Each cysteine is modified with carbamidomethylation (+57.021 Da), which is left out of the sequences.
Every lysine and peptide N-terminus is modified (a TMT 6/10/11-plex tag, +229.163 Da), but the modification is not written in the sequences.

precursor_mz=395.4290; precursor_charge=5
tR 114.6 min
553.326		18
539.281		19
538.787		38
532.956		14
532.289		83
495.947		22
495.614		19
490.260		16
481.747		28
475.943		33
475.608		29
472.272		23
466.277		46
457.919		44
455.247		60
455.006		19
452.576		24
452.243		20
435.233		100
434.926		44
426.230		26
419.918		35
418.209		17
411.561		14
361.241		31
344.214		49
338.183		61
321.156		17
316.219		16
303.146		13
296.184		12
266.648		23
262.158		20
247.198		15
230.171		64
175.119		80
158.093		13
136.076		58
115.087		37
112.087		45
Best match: NQLRRPQYRPPYR - 99%
PTMs: only the fixed ones; Elemental formula: C85[13C]4H142N29[15N]O21; Precursor error: +0.8 ppm; Cleavages seen: 10 of 12; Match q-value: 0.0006; Observed mass: 1972.109 Da
Peak assignments:
175.119 → y1+
338.183 → y2+
435.233 → y3+
532.289 → y4+
266.648 → y4++
426.230 → y6++
490.260 → y7++
538.787 → y8++
411.561 → y9+++
344.214 → b1+
472.272 → b2+
158.093 → y1-NH3+
321.156 → y2-NH3+
418.209 → y3-NH3+
481.747 → y7-NH3++
455.247 → b2-NH3+
553.326 → b7-NH3++
316.219 → a1+
112.087 → immonium R-NH3
136.076 → immonium Y
230.171 → tag ion

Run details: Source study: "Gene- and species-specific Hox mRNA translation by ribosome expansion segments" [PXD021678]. Taxon: Mus musculus. Conditions of this sample: strain: C3H/10T1/2; material: cell lysate; extract: 4xS1m aptamer RNA pulldown, RNase A eluate. The digesting enzyme was trypsin. These are HCD spectra acquired on LTQ Orbitrap Elite.